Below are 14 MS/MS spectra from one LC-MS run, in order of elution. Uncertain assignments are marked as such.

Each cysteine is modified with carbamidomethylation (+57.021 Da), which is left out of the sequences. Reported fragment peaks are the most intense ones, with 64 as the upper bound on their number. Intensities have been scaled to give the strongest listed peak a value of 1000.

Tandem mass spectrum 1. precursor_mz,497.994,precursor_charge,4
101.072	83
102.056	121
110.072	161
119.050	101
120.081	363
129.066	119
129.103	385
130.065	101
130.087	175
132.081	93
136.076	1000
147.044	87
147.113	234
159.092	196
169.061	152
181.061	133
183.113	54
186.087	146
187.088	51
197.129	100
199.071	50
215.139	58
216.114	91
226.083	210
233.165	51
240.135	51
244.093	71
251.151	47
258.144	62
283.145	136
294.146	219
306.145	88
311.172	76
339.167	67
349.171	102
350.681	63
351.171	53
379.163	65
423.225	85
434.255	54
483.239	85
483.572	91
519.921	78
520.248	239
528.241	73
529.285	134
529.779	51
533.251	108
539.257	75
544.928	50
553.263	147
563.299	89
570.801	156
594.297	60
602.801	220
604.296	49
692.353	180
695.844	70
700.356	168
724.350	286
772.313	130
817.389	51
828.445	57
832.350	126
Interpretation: ENLGQGWM(+15.99)TQKHERMK - secure
Chemical formula: C83H133N27O26S2
Order not fixed by the main ion series: E1-N2, G4-Q5, T9-Q10, R14-M15
Fragment matches: 101.072 [immonium Q]; 102.056 [a_1+]; 110.072 [immonium H]; 129.103 [y_1-H2O+]; 130.087 [y_1-NH3+]; 147.113 [y_1+]; 159.092 [immonium W]; 226.083 [b_2-H2O+]; 244.093 [b_2+]; 339.167 [b_3-H2O+]; 350.681 [y_5++]; 434.255 [y_3+]; 483.239 [y_11+++]; 483.572 [y_11+++ iso1]; 529.285 [y_8++]; 544.928 [y_13+++]; 563.299 [y_4+]; 570.801 [y_9-CH4SO++]; 594.297 [y_9-NH3++]; 602.801 [y_9++]; 692.353 [y_11-CH4SO++]; 695.844 [y_10++]; 700.356 [y_5+]; 724.350 [y_11++]; 828.445 [y_6+]

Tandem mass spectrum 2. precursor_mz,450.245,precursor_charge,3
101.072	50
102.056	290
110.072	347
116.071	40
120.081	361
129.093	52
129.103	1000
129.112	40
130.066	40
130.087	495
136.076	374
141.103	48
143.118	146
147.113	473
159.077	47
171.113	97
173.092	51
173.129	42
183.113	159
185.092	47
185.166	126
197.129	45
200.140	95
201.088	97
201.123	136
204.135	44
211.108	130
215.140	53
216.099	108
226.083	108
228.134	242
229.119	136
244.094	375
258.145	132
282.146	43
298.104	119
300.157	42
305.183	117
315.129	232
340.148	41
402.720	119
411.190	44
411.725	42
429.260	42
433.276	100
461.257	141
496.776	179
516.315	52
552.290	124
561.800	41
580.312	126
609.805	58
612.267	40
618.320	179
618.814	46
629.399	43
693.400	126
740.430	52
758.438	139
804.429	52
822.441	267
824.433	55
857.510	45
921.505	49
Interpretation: INEAVELM(+15.99)KTGK - secure
Chemical formula: C57H101N15O20S
Order not fixed by the main ion series: none
Fragment matches: 102.056 [immonium E]; 129.103 [y_1-H2O+]; 130.087 [y_1-NH3+]; 147.113 [y_1+]; 200.140 [a_2+]; 204.135 [y_2+]; 211.108 [b_2-NH3+]; 228.134 [b_2+]; 282.146 [y_5-NH3++]; 300.157 [internal EAV]; 305.183 [y_3+]; 315.129 [internal NEA]; 340.148 [b_3-NH3+]; 402.720 [y_7-H2O++]; 411.190 [b_4-NH3+]; 411.725 [y_7++]; 429.260 [y_8-CH4SO++]; 433.276 [y_4+]; 461.257 [y_8++]; 496.776 [y_9++]; 516.315 [y_5-CH4SO+]; 552.290 [y_10-H2O++]; 580.312 [y_5+]; 609.805 [y_11-NH3++]; 618.320 [y_11++]; 629.399 [y_6-CH4SO+]; 693.400 [y_6+]; 758.438 [y_7-CH4SO+]; 804.429 [y_7-H2O+]; 822.441 [y_7+]; 857.510 [y_8-CH4SO+]; 921.505 [y_8+]

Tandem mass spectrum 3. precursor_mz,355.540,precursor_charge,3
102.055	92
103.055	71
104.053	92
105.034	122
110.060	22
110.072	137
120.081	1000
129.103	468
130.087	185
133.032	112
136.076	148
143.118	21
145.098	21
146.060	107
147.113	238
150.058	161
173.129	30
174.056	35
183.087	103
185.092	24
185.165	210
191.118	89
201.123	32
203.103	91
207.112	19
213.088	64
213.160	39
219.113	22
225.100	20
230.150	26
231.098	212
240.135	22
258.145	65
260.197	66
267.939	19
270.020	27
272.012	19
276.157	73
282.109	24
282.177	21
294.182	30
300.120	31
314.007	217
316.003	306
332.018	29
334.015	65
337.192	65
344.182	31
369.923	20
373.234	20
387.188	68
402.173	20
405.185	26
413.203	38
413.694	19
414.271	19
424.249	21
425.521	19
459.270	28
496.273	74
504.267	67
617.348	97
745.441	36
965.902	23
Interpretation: FATKLVEEK - secure
Chemical formula: C49H81N11O15
Order not fixed by the main ion series: none
Fragment matches: 102.055 [immonium E]; 120.081 [immonium F]; 129.103 [y_1-H2O+]; 130.087 [y_1-NH3+]; 147.113 [y_1+]; 191.118 [a_2+]; 203.103 [y_3++]; 219.113 [b_2+]; 258.145 [y_2-H2O+]; 276.157 [y_2+]; 387.188 [y_3-H2O+]; 414.271 [internal ATKL]; 459.270 [y_8++]; 504.267 [y_4+]; 617.348 [y_5+]; 745.441 [y_6+]

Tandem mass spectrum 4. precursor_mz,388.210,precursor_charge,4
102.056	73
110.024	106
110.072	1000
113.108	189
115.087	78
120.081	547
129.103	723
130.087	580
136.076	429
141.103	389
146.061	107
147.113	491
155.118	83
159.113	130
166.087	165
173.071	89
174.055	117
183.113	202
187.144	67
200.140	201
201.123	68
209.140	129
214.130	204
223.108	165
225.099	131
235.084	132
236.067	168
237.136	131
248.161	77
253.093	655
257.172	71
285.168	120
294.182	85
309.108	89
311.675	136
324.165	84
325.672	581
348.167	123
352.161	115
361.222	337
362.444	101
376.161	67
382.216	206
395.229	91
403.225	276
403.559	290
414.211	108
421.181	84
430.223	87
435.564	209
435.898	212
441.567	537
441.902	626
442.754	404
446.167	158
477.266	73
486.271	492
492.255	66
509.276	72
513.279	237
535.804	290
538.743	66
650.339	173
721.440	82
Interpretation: N(+0.98)LNHVSYGRLTFK - uncertain; else NLN(+0.98)HVSYGRLTFK - uncertain
Fragment matches under the best match: 110.072 [immonium H]; 120.081 [immonium F]; 129.103 [y_1-H2O+]; 130.087 [y_1-NH3+]; 136.076 [immonium Y]; 147.113 [y_1+]; 201.123 [a_2+]; 294.182 [y_2+]; 324.165 [internal HVS]; 361.222 [y_6++]; 395.229 [y_3+]; 403.225 [y_10+++]; 403.559 [y_10+++ iso1]; 442.754 [y_7++]; 477.266 [y_8-H2O++]; 486.271 [y_8++]; 535.804 [y_9++]; 721.440 [y_6+]

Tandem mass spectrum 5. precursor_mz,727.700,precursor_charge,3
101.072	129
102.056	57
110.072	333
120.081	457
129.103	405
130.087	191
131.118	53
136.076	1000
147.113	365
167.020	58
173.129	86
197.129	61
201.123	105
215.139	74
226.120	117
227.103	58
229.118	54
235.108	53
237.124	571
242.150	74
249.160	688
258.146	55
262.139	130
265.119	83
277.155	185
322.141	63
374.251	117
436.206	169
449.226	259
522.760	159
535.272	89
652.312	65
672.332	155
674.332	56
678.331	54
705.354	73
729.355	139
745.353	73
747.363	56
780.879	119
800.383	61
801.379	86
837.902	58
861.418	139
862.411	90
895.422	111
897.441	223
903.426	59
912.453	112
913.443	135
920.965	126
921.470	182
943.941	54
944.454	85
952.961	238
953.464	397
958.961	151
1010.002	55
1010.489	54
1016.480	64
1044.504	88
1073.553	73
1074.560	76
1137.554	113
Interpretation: YIVERTM(+15.99)LDFPQHVSSDK - secure
Chemical formula: C96H149N25O31S
Order not fixed by the main ion series: Y1-I2, E4-D9
Fragment matches: 101.072 [immonium Q]; 102.056 [immonium E]; 110.072 [immonium H]; 120.081 [immonium F]; 129.103 [y_1-H2O+]; 130.087 [y_1-NH3+]; 136.076 [immonium Y]; 147.113 [y_1+]; 201.123 [internal VE-CO]; 226.120 [internal PQ]; 229.118 [internal VE]; 249.160 [a_2+]; 262.139 [y_2+]; 277.155 [b_2+]; 436.206 [y_4+]; 449.226 [y_8++]; 522.760 [y_9++]; 535.272 [y_5+]; 672.332 [y_6+]; 800.383 [y_7+]; 897.441 [y_8+]; 903.426 [y_15++]; 920.965 [y_16-CH4SO++]; 921.470 [y_16-CH4SO++ iso1]; 944.454 [y_16-NH3++]; 952.961 [y_16++]; 953.464 [y_16++ iso1]; 1044.504 [y_9+]; 1137.554 [b_9+]

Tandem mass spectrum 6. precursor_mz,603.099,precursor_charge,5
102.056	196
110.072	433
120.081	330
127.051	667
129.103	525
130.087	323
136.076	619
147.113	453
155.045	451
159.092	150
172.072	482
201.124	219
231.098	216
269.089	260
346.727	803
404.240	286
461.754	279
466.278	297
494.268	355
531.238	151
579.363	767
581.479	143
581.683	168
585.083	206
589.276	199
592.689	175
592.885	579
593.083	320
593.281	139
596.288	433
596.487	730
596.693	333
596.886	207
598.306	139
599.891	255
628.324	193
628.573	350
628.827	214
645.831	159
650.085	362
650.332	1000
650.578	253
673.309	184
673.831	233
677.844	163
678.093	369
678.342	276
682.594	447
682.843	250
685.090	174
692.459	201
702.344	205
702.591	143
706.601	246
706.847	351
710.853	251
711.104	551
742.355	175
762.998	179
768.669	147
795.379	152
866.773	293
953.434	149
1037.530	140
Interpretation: GNNESYHYARRQFHLTDDDLLRYK - probable
Chemical formula: C132H195N41O41
Order not fixed by the main ion series: G1-N2, N3-T16, R22-Y23
Fragment matches: 102.056 [immonium E]; 110.072 [immonium H]; 120.081 [immonium F]; 129.103 [y_1-H2O+]; 130.087 [y_1-NH3+]; 136.076 [immonium Y]; 147.113 [y_1+]; 155.045 [b_2-NH3+]; 172.072 [b_2+]; 269.089 [b_3-NH3+]; 346.727 [y_5++]; 404.240 [y_6++]; 461.754 [y_7++]; 466.278 [y_3+]; 579.363 [y_4+]; 1037.530 [y_8+]

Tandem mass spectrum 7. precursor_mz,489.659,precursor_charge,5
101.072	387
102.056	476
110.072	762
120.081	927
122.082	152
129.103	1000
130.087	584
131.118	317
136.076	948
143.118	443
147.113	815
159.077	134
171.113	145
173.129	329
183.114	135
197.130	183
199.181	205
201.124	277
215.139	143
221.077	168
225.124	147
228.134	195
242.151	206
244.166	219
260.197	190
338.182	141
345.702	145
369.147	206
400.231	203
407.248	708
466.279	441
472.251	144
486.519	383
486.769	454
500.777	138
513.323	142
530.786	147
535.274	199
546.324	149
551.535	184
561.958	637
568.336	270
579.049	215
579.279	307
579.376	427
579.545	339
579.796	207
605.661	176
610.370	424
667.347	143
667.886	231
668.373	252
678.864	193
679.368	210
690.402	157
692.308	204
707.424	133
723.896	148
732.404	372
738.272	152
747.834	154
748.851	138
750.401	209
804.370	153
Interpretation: IQGETHDSIEDARTALQLYRK - probable
Chemical formula: C104H170N32O36
Order not fixed by the main ion series: I1-Q2, G3-I9, A12-L16, Q17-L18, Y19-R20
Fragment matches: 101.072 [immonium Q]; 102.056 [immonium E]; 110.072 [immonium H]; 129.103 [y_1-H2O+]; 130.087 [y_1-NH3+]; 136.076 [immonium Y]; 147.113 [y_1+]; 225.124 [b_2-NH3+]; 242.151 [b_2+]; 345.702 [y_5-NH3++]; 400.231 [internal ARTA]; 407.248 [y_10+++]; 466.279 [y_3+]; 610.370 [y_10++]; 667.886 [y_11++]; 690.402 [y_5-NH3+]; 707.424 [y_5+]; 723.896 [y_12-NH3++]; 732.404 [y_12++]; 804.370 [b_15-NH3++]

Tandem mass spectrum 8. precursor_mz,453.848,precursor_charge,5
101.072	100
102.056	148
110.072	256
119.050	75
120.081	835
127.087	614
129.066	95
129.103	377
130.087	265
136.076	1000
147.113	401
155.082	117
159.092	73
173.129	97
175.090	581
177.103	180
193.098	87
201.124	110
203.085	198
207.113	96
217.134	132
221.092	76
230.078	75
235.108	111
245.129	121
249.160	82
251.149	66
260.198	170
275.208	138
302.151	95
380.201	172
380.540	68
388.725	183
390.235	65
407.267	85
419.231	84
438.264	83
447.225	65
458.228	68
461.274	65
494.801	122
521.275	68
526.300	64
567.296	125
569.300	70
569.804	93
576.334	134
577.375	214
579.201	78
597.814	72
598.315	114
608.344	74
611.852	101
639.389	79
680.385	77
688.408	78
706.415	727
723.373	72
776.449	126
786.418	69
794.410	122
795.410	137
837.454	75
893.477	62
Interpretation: LSTREAQEQAYLVHIEHLK - secure
Chemical formula: C100H161N29O31
Order not fixed by the main ion series: L1-S2, T3-Q7, E16-H17
Fragment matches: 101.072 [immonium Q]; 102.056 [immonium E]; 110.072 [immonium H]; 129.103 [y_1-H2O+]; 130.087 [y_1-NH3+]; 136.076 [immonium Y]; 147.113 [y_1+]; 173.129 [a_2+]; 201.124 [b_2+]; 260.198 [y_2+]; 388.725 [y_6++]; 438.264 [y_7++]; 458.228 [b_8++]; 494.801 [y_8++]; 526.300 [y_4+]; 569.300 [b_5-H2O+]; 576.334 [y_9++]; 611.852 [y_10++]; 639.389 [y_5+]; 776.449 [y_6+]; 786.418 [b_7+]

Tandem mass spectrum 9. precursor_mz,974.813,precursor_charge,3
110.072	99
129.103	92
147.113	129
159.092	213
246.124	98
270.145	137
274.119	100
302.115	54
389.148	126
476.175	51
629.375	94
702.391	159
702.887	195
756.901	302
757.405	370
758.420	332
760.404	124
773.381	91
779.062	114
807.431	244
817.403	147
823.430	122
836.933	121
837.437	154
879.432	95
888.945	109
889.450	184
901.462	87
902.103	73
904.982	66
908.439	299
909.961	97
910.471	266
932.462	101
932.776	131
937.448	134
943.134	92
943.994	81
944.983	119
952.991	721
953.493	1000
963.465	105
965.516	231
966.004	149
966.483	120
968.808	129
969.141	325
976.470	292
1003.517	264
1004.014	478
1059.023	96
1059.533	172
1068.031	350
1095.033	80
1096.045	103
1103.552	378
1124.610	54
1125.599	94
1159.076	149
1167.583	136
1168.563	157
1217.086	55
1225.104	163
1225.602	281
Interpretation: LSSWDQAETPGHTPSLRWDETPGRAK - probable
Chemical formula: C127H192N38O42
Order not fixed by the main ion series: L1-W4, P10-H12, P14-R17, W18-D19, T21-A25
Fragment matches: 110.072 [immonium H]; 129.103 [y_1-H2O+]; 147.113 [y_1+]; 159.092 [immonium W]; 246.124 [internal SW-CO]; 270.145 [b_3-H2O+]; 274.119 [internal SW]; 302.115 [internal WD]; 389.148 [internal SWD]; 476.175 [internal SSWD]; 629.375 [y_6+]; 756.901 [y_13++]; 757.405 [y_13++ iso1]; 758.420 [y_7+]; 807.431 [y_14++]; 932.462 [b_17++]; 943.994 [y_17-H2O++]; 952.991 [y_17++]; 953.493 [y_17++ iso1]; 968.808 [precursor-H2O+++]; 969.141 [precursor-NH3+++]; 1003.517 [y_18++]; 1004.014 [y_18++ iso1]; 1059.023 [y_19-H2O++]; 1059.533 [y_9+]; 1068.031 [y_19++]; 1095.033 [y_20-NH3++]; 1103.552 [y_20++]; 1159.076 [y_21-NH3++]; 1167.583 [y_21++]; 1225.104 [y_22++]; 1225.602 [y_22++ iso1]

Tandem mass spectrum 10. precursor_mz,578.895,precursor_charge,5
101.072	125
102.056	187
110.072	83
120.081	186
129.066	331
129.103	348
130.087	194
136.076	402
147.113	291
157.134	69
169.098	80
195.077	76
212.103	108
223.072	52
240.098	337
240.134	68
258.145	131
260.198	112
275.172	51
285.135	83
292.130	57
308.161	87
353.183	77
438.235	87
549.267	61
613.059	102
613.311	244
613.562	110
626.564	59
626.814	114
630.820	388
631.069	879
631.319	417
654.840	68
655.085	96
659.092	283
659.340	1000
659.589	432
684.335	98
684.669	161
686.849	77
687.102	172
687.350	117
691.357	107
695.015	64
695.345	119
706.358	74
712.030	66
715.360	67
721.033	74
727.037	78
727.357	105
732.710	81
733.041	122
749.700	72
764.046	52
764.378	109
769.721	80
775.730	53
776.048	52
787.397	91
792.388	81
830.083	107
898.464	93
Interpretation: EQLARLEERSSEFYRVTTEQYQK - probable
Chemical formula: C125H196N36O43
Order not fixed by the main ion series: E1-L6, E8-T18
Fragment matches: 101.072 [immonium Q]; 102.056 [a_1+]; 120.081 [immonium F]; 129.103 [y_1-H2O+]; 130.087 [y_1-NH3+]; 136.076 [immonium Y]; 147.113 [y_1+]; 240.098 [b_2-H2O+]; 258.145 [y_2-NH3+]; 275.172 [y_2+]; 353.183 [b_3-H2O+]; 438.235 [y_3+]; 549.267 [y_4-NH3+]; 684.335 [y_16+++]; 684.669 [y_16+++ iso1]; 695.345 [y_5+]; 706.358 [b_12-NH3++]; 727.357 [y_17+++]; 732.710 [b_18+++]; 733.041 [b_18+++ iso1]; 775.730 [b_19+++]; 787.397 [y_12-H2O++]

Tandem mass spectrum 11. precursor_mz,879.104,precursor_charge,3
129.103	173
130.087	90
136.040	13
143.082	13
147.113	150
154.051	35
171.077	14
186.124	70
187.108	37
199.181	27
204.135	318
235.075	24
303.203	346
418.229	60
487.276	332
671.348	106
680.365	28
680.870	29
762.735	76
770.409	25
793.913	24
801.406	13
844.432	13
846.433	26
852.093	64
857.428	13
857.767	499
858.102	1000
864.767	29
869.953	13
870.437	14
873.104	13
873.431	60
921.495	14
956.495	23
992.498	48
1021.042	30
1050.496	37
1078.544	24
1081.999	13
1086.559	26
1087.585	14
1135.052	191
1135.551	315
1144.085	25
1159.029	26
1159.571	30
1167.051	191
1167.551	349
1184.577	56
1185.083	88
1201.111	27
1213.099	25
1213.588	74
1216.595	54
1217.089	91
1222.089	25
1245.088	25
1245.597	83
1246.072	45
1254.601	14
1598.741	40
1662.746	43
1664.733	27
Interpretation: SM(+15.99)DNMTVRVPETVADARQSIDVGK - probable
Chemical formula: C107H183N33O40S2
Order not fixed by the main ion series: S1-M2, N4-E11, T12-D15, A16-I20
Fragment matches: 129.103 [y_1-H2O+]; 130.087 [y_1-NH3+]; 147.113 [y_1+]; 171.077 [b_2-CH4SO+]; 186.124 [y_2-H2O+]; 187.108 [y_2-NH3+]; 204.135 [y_2+]; 235.075 [b_2+]; 303.203 [y_3+]; 418.229 [y_4+]; 487.276 [y_9++]; 680.365 [y_13++]; 680.870 [y_13++ iso1]; 762.735 [y_21+++]; 857.767 [precursor-CH4SO+++]; 858.102 [precursor-CH4SO+++ iso1]; 873.104 [precursor-H2O+++]; 873.431 [precursor-NH3+++]; 1167.051 [b_21++]; 1167.551 [b_21++ iso1]; 1201.111 [y_22++]; 1216.595 [b_22++]; 1217.089 [b_22++ iso1]; 1245.088 [b_23++]; 1598.741 [b_15-CH4SO+]; 1662.746 [b_15+]

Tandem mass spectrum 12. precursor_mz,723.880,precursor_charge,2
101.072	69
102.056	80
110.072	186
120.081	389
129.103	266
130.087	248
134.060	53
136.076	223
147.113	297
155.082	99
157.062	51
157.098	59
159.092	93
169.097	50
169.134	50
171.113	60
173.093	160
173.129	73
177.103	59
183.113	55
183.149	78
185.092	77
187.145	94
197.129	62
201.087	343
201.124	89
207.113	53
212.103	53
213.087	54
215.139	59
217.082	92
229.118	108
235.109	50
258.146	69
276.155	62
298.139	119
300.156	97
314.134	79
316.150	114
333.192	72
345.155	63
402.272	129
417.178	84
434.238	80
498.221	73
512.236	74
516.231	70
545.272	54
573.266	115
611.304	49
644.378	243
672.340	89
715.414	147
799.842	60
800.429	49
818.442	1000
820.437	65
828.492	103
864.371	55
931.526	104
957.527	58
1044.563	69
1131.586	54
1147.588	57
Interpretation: AEVN(+0.98)TIPGFDGVVK - probable
Chemical formula: C65H103N15O22
Order not fixed by the main ion series: A1-E2, N4-T5, P7-D10, G11-V13
Fragment matches: 102.056 [immonium E]; 120.081 [immonium F]; 129.103 [y_1-H2O+]; 130.087 [y_1-NH3+]; 147.113 [y_1+]; 155.082 [internal PG]; 157.098 [internal GV]; 173.093 [a_2+]; 187.145 [internal TI-CO]; 197.129 [internal TI-H2O]; 201.087 [b_2+]; 201.124 [internal EV-CO]; 215.139 [internal TI]; 217.082 [internal N(+0.98)T]; 229.118 [internal EV]; 298.139 [internal VN(+0.98)T-H2O]; 300.156 [b_3+]; 316.150 [internal VN(+0.98)T]; 402.272 [y_4+]; 417.178 [internal PGFD]; 498.221 [b_5-H2O+]; 516.231 [b_5+]; 573.266 [internal PGFDGV]; 611.304 [b_6-H2O+]; 800.429 [y_8-H2O+]; 818.442 [y_8+]; 931.526 [y_9+]

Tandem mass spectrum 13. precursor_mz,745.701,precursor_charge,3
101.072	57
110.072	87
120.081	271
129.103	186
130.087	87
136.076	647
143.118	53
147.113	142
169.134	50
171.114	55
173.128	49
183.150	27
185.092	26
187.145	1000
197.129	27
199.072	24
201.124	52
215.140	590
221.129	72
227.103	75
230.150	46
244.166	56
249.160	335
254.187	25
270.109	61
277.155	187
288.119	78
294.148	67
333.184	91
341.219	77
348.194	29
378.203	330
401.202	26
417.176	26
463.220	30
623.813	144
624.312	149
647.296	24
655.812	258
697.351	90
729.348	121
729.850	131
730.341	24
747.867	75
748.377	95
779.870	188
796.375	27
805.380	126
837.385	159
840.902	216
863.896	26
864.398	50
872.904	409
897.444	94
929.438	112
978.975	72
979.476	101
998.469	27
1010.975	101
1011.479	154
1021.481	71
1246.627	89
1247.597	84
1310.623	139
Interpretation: TLYLADTFPTNFRDSAGAM(+15.99)K - secure
Chemical formula: C99H151N25O32S
Order not fixed by the main ion series: T1-L2, P9-N11, F12-A18
Fragment matches: 120.081 [immonium F]; 129.103 [y_1-H2O+]; 130.087 [y_1-NH3+]; 136.076 [immonium Y]; 147.113 [y_1+]; 187.145 [a_2+]; 197.129 [b_2-H2O+]; 215.140 [b_2+]; 230.150 [y_2-CH4SO+]; 249.160 [internal LY-CO]; 270.109 [internal ADT-H2O]; 277.155 [internal LY]; 288.119 [internal ADT]; 294.148 [y_2+]; 348.194 [internal YLA]; 378.203 [b_3+]; 401.202 [internal LADT]; 463.220 [internal YLAD]; 623.813 [y_12-CH4SO++]; 624.312 [y_12-CH4SO++ iso1]; 647.296 [y_12-NH3++]; 655.812 [y_12++]; 697.351 [y_13-CH4SO++]; 729.348 [y_13++]; 729.850 [y_13++ iso1]; 747.867 [y_14-CH4SO++]; 779.870 [y_14++]; 805.380 [y_15-CH4SO++]; 837.385 [y_15++]; 840.902 [y_16-CH4SO++]; 863.896 [y_16-H2O++]; 864.398 [y_16-NH3++]; 872.904 [y_16++]; 897.444 [y_17-CH4SO++]; 929.438 [y_17++]; 978.975 [y_18-CH4SO++]; 979.476 [y_18-CH4SO++ iso1]; 998.469 [y_9+]; 1010.975 [y_18++]; 1011.479 [y_18++ iso1]; 1246.627 [y_12-CH4SO+]; 1310.623 [y_12+]

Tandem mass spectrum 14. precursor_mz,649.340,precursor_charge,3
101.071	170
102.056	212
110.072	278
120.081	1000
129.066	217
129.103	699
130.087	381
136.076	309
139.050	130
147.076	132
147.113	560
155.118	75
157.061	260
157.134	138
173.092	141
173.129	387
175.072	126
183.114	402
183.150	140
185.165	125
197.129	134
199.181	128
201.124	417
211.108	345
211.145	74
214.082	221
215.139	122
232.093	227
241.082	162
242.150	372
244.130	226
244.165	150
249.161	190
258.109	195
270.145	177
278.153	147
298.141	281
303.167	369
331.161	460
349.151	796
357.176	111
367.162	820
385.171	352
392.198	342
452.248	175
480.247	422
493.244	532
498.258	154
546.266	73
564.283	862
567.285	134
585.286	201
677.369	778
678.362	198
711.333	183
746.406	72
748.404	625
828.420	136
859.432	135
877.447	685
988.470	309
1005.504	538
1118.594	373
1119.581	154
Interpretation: (-17.03)-QVSSLSSGVIQEALATNMK - secure
Chemical formula: C82H140N22O30S
Order not fixed by the main ion series: Q1-V2, S7-V9
Fragment matches: 101.071 [immonium Q]; 102.056 [immonium E]; 129.103 [y_1-H2O+]; 130.087 [y_1-NH3+]; 147.076 [internal SS-CO]; 147.113 [y_1+]; 157.061 [internal SS-H2O]; 173.092 [internal AT]; 173.129 [internal SL-CO]; 175.072 [internal SS]; 183.114 [a_2+]; 201.124 [internal SL]; 211.108 [b_2+]; 214.082 [internal SSG-H2O]; 232.093 [internal SSG]; 242.150 [internal IQ]; 244.130 [internal SGV]; 258.109 [internal QE]; 270.145 [a_3+]; 278.153 [y_2+]; 298.141 [b_3+]; 331.161 [internal SSGV]; 357.176 [a_4+]; 367.162 [b_4-H2O+]; 385.171 [b_4+]; 392.198 [y_3+]; 480.247 [b_5-H2O+]; 493.244 [y_4+]; 498.258 [b_5+]; 546.266 [y_5-H2O+]; 564.283 [y_5+]; 567.285 [b_6-H2O+]; 585.286 [b_6+]; 677.369 [y_6+]; 711.333 [b_8-H2O+]; 748.404 [y_7+]; 828.420 [b_9+]; 859.432 [y_8-H2O+]; 877.447 [y_8+]; 988.470 [y_9-NH3+]; 1005.504 [y_9+]; 1118.594 [y_10+]

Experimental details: Sample: Homo sapiens. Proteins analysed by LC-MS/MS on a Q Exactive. Conditions of this sample: method: Q Exactive, LC-MS/MS. Proteins were subjected to digestion with trypsin. How were the ions fragmented? By HCD.